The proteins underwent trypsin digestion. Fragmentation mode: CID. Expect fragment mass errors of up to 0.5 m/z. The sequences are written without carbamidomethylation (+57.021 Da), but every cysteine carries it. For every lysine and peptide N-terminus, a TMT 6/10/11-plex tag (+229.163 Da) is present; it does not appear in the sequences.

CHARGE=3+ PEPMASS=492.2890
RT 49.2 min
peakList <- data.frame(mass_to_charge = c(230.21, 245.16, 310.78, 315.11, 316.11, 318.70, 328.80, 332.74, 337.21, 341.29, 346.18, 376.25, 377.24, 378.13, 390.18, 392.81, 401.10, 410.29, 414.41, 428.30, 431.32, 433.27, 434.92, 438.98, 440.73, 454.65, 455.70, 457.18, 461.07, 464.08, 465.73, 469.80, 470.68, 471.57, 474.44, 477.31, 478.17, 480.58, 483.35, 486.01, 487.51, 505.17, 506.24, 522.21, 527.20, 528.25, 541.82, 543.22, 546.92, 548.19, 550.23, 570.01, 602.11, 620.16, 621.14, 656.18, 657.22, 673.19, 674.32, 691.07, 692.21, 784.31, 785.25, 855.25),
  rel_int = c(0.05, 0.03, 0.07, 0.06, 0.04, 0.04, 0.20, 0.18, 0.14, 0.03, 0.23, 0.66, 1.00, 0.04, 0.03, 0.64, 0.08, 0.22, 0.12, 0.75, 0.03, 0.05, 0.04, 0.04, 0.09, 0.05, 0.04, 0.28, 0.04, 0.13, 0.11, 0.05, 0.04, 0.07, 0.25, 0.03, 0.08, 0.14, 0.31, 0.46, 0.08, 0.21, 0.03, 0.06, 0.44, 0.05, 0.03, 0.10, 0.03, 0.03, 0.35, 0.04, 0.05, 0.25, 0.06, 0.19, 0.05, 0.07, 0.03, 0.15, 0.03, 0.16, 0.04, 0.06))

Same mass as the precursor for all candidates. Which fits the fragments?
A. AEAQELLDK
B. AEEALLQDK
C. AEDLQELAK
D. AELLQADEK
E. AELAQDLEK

The answer is D, AELLQADEK. Series b and y, matched ions: 2 for A, 1 for B, 2 for C, 11 for D and 4 for E.

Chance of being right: 99%
Matched peaks: b_6^2 428.30, y_1 376.25, b_5^2 392.81, b_8^2 550.23, y_3 620.16, y_4^2 346.18, y_5^2 410.29, y_2 505.17, b_4^2 328.80, b_4 656.18, b_5 784.31, y_4-18^2 337.21, b_3 543.22, y_3 M+1 621.14, b_4 M+1 657.22, b_5 M+1 785.25, y_2 M+1 506.24